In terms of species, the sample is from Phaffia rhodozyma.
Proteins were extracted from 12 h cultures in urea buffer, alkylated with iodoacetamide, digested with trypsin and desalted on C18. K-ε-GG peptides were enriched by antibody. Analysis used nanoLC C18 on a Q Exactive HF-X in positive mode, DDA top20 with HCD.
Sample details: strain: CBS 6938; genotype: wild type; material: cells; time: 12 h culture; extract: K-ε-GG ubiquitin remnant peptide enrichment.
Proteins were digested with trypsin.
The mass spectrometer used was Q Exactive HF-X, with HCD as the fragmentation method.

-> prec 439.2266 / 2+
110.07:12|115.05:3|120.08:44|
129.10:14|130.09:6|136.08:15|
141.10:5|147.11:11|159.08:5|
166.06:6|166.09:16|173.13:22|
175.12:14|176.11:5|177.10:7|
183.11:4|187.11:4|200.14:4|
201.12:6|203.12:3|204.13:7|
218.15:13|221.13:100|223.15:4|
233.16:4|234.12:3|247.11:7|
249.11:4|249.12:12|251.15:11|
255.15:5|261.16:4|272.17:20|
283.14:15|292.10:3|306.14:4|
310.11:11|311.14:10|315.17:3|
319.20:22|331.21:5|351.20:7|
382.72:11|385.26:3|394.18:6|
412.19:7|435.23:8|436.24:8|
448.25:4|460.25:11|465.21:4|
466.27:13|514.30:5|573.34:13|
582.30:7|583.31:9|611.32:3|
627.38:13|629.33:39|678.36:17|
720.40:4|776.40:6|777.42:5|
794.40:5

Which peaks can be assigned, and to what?
mz,ion
147.11,y1
218.15,y2
319.20,y3
466.27,y4
629.33,y5
315.17,y5++
776.40,y6
249.12,b2
412.19,b3
129.10,y1-H2O
130.09,y1-NH3
200.14,y2-H2O
201.12,y2-NH3
448.25,y4-H2O
611.32,y5-H2O
394.18,b3-H2O
221.13,a2
283.14,internal FY-CO
311.14,internal FY
120.08,Imm-F
136.08,Imm-Y

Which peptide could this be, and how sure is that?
{"TFYFTAK": "99%"}

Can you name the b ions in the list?
b2 and b3.